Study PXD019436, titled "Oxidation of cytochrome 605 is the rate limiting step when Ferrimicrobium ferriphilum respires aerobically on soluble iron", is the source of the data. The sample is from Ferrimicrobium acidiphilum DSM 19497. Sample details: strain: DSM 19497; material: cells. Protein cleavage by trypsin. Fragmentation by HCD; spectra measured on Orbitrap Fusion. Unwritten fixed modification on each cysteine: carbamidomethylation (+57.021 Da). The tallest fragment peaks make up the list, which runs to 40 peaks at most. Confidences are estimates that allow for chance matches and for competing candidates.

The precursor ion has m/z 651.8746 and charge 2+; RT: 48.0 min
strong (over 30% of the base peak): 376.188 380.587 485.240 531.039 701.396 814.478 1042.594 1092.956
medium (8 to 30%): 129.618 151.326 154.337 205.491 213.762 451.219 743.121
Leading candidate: IFDILGGLLGQ[+0.9840]R (80%)
Neutral mass: 1301.735 Da
Fragment matches: 701.396 = y7 | 814.478 = y8 | 1042.594 = y10 | 376.188 = b3